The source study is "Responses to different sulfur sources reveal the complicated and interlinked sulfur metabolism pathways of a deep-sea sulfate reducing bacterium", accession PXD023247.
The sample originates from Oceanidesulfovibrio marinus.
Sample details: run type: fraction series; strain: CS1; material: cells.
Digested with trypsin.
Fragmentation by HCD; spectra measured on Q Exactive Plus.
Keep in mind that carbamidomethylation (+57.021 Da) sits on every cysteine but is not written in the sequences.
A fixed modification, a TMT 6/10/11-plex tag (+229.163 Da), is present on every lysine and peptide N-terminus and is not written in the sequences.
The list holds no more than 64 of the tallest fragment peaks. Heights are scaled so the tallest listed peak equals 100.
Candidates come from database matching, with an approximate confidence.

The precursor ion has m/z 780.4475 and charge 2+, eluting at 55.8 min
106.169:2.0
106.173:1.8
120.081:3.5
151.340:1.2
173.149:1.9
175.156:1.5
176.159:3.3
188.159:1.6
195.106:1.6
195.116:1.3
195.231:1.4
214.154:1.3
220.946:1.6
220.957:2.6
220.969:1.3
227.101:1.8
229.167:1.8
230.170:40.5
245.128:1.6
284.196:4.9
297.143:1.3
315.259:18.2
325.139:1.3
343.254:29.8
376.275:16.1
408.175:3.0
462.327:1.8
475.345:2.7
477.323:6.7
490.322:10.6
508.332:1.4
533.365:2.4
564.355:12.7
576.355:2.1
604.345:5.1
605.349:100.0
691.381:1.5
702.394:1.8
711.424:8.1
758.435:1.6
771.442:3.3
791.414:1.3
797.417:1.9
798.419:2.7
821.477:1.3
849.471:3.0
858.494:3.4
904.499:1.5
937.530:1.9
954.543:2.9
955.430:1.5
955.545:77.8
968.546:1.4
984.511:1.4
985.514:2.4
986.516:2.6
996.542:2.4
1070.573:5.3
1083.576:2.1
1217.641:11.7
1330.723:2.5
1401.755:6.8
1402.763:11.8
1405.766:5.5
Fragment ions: y1 +K 376.275, y2 +T 477.323, y3 +S 564.355, y4 +F 711.424, y5 +F 858.494, y6 +P 955.545, y7 +D 1070.573, y8 +F 1217.641, b1 +I 343.254, b2 +F 490.322, b3 +D 605.349, b5 +PF 849.471, b6 +F 996.542, b7 +S 1083.576, y6-H2O 937.530, a1 315.259, a2 462.327, a5 821.477, a6 968.546, precursor-H2O++ 771.442, internal PF 245.128, imm(F) 120.081, cleaved tag 230.170
Top candidate: IFDPFFSTK (high)
Modified residues: only the fixed ones | Calculated monoisotopic mass: 1558.8801 Da | Mass error: +0.2 ppm | Share of listed intensity explained: 78% | Bonds covered: 8 of 8 | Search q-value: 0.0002 | Neutral mass: 1558.880 Da | Stretches of unproven order: none